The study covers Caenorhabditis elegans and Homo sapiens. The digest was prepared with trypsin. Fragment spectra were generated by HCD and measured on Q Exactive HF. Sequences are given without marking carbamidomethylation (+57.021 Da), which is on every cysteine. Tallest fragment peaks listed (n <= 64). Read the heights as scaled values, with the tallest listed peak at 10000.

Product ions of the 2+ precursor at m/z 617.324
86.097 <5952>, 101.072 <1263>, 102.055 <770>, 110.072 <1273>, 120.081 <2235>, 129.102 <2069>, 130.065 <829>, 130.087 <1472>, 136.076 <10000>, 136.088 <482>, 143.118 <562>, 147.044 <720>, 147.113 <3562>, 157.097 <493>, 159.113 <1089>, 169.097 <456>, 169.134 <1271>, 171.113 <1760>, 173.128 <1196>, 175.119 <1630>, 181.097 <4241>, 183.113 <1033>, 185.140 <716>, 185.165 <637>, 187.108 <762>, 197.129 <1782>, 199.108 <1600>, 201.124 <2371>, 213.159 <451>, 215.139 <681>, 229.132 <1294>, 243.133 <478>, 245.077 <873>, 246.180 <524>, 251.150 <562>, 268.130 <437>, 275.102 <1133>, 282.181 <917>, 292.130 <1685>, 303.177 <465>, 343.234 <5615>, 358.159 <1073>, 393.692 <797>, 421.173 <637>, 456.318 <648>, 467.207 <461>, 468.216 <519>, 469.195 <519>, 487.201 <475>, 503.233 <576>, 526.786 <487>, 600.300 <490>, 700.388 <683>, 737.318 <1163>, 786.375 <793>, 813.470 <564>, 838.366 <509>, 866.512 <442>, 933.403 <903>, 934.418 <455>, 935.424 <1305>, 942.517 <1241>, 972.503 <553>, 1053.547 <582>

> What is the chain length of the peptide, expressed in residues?
10 residues.

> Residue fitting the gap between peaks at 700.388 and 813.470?
The peaks are 113.082 apart, matching leucine or isoleucine (L/I) with residue mass 113.084.

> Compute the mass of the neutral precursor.
The neutral mass is 1232.633 Da, from (m/z − 1.00728) × 2.

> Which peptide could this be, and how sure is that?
{"YQEIDEIPVK": 0.99}

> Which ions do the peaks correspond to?
86.097 -> imm L/I, 101.072 -> imm Q, 102.055 -> imm E, 129.102 -> y1-H2O, 130.087 -> y1-NH3, 136.076 -> imm Y, 147.113 -> y1, 169.134 -> int(PV-CO), 197.129 -> int(PV), 215.139 -> int(EI-CO), 243.133 -> int(EI), 245.077 -> int(DE), 246.180 -> y2, 275.102 -> b2-NH3, 292.130 -> b2, 343.234 -> y3, 358.159 -> int(EID), 421.173 -> b3, 456.318 -> y4, 487.201 -> int(EIDE), 526.786 -> y9-H2O 2+, 700.388 -> y6, 813.470 -> y7, 942.517 -> y8, 1053.547 -> y9-NH3